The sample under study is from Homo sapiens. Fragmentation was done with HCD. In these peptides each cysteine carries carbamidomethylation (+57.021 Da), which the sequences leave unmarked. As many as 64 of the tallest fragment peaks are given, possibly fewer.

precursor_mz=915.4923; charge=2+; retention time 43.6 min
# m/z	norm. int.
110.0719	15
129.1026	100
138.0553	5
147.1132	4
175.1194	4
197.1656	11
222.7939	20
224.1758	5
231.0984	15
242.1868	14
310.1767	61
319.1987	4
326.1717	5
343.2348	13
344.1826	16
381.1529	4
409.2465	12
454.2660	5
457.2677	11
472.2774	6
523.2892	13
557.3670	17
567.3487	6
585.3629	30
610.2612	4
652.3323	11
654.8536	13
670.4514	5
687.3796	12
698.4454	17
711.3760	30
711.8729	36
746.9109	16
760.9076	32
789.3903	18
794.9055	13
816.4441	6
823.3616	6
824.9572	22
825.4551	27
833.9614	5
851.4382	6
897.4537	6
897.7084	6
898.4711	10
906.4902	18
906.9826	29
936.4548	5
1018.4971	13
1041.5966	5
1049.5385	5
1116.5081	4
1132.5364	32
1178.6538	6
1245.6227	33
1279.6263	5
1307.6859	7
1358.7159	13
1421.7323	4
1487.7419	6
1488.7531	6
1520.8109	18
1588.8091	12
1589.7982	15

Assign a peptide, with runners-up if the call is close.
1. KLTEIINTQHENVKY (confidence 99%)

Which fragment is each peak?
310.1767 [y(2)] | 409.2465 [y(3)] | 523.2892 [y(4)] | 652.3323 [y(5)] | 789.3903 [y(6)] | 1018.4971 [y(8)] | 1132.5364 [y(9)] | 1245.6227 [y(10)] | 1358.7159 [y(11)] | 1487.7419 [y(12)] | 1588.8091 [y(13)] | 794.9055 [y(13)^2] | 851.4382 [y(14)^2] | 242.1868 [b(2)] | 343.2348 [b(3)] | 472.2774 [b(4)] | 585.3629 [b(5)] | 698.4454 [b(6)] | 457.2677 [b(8)^2] | 1041.5966 [b(9)] | 1178.6538 [b(10)] | 1307.6859 [b(11)] | 1421.7323 [b(12)] | 711.3760 [b(12)^2] | 1520.8109 [b(13)] | 760.9076 [b(13)^2] | 824.9572 [b(14)^2] | 224.1758 [b(2)-18] | 454.2660 [b(4)-18] | 567.3487 [b(5)-18] | 816.4441 [b(14)-17^2] | 557.3670 [a(5)] | 670.4514 [a(6)] | 906.4902 [precursor-18^2] | 906.9826 [precursor-17^2] | 231.0984 [int TE] | 326.1717 [int LTE-18] | 344.1826 [int LTE] | 381.1529 [int HEN] | 110.0719 [imm(H)] | 711.8729 [b(12)^2 iso1] | 825.4551 [b(14)^2 iso1] | 1488.7531 [y(12) iso1]

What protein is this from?
Glycerol-3-phosphate dehydrogenase [NAD(+)], cytoplasmic (GPD1, P21695), residues 49 to 63.